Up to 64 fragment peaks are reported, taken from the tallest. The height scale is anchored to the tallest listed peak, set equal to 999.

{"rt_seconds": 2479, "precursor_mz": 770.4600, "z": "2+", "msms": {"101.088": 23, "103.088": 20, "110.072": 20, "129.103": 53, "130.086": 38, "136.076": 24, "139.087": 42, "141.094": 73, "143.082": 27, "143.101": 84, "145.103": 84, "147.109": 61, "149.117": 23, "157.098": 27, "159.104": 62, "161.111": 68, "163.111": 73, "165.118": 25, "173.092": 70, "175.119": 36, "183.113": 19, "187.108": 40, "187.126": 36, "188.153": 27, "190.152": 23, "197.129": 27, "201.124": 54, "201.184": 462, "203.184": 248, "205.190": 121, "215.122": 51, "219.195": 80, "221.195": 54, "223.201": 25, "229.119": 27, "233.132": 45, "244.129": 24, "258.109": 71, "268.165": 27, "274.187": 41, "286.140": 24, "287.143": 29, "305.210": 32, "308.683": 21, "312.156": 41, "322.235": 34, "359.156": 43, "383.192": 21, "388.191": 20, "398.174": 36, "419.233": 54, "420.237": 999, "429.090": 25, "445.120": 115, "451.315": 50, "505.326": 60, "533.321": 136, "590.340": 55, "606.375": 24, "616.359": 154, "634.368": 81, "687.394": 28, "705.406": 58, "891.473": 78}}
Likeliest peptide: [+304.2054]-DLTAADVVK[+304.2054] (0.99)
Modified residues: an iTRAQ 8-plex tag on the N-terminus and an iTRAQ 8-plex tag on K9
Molecular formula: C54[13C]14H118N16[15N]2O21
Calculated monoisotopic mass: 1538.9129 Da
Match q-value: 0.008
Source protein: RalA-binding protein 1 (Ralbp1, A0A9K3Y7X7)
Protein positions: 153-161
Identified fragments:
- 244.13: int. TAA
- 258.11: int. AAD
- 286.14: int. ADV
- 305.21: cleaved tag
- 359.16: int. TAAD
- 420.24: b_1
- 451.32: y_1
- 505.33: a_2
- 533.32: b_2
- 606.38: a_3
- 616.36: b_3-H2O
- 634.37: b_3
- 687.39: b_4-H2O
- 705.41: b_4
- 891.47: b_6

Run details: Sample from Rattus rattus. Enzyme: trypsin. The mass spectrometer used was LTQ Orbitrap Velos, with HCD as the fragmentation method.